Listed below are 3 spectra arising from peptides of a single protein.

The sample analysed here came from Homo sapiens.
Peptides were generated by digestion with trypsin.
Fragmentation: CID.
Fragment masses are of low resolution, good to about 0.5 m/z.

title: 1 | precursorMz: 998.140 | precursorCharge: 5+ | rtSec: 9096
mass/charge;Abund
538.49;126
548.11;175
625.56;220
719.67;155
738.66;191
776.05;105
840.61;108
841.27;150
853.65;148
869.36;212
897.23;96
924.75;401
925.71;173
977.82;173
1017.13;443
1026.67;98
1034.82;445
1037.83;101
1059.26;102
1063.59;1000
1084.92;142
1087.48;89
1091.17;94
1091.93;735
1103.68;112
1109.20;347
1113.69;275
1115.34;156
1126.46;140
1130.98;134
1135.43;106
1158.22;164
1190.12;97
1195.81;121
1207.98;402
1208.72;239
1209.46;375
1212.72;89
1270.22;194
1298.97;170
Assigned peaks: 538.49: y2 +SK[TMTpro], 625.56: y3 +S, 738.66: y4 +L, 853.65: y5 +D, 924.75: y6 +A, 1037.83: y7 +I, 548.11: b4^2, 1207.98: b5 +L, 719.67: b7^2 +TE, 776.05: b8^2 +L, 840.61: b9^2 +E, 869.36: b10^2 +G, 1026.67: b12^2 +WE, 1091.17: b13^2 +E, 1115.34: b20^3, 1103.68: y23^3 or y14^2, 925.71: y6 isotope
First choice: [TMTpro]-K[TMTpro]IEDLTELEGWEELEDNEK[TMTpro]EQITQHIADLSSK[TMTpro]
Conf.: 99%
Competing matches: none

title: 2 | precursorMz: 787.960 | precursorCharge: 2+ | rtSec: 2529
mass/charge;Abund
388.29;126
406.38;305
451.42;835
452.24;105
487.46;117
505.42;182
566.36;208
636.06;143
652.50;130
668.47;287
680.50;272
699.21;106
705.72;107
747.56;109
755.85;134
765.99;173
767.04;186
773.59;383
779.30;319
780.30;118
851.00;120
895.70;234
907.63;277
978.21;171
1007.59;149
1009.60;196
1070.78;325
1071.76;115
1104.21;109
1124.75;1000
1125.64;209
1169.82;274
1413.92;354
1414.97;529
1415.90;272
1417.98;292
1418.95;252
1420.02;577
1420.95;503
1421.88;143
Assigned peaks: 451.42: y1 +K[TMTpro], 566.36: y2 +D, 680.50: y3 +N, 907.63: y5 +NL, 1070.78: y6 +Y, 1169.82: y7 +V, 406.38: b1 +[TMTpro]-T, 505.42: b2 +V, 668.47: b3 +Y, 895.70: b5 +NL, 1009.60: b6 +N, 1124.75: b7 +D, 388.29: y4-18^2, 487.46: b2-18, 779.30: parent-18^2, 452.24: y1 isotope, 1071.76: y6 isotope, 1125.64: b7 isotope
First choice: [TMTpro]-TVYNLNDK[TMTpro]
Conf.: 99%
Competing matches: none

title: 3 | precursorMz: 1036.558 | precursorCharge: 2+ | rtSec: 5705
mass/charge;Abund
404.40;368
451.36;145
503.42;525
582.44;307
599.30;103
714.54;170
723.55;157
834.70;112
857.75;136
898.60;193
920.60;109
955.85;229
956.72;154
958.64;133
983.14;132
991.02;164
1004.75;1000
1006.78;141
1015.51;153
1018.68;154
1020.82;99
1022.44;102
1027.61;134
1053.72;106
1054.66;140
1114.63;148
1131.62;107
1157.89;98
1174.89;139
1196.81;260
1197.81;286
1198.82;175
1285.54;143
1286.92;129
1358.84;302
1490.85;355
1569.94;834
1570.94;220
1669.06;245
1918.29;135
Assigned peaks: 451.36: y1 +K[TMTpro], 582.44: y2 +M, 898.60: y6, 1114.63: y8 +SE, 1358.84: y10 +PF, 1569.94: y12 +PN, 1669.06: y13 +V, 404.40: b1 +[TMTpro]-V, 503.42: b2 +V, 714.54: b4 +PN, 958.64: b6 +PF, 1490.85: b12, 1570.94: y12 isotope
First choice: [TMTpro]-VVPNPFSESGGDMK[TMTpro]
Conf.: 99%
Competing matches: none

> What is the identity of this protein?
DNA ligase 3 (LIG3, P49916).

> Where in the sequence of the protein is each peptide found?
VVPNPFSESGGDMK (122-135), KIEDLTELEGWEELEDNEKEQITQHIADLSSK (156-187), TVYNLNDK (317-324).

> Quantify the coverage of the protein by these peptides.
54/1009 residues (5%).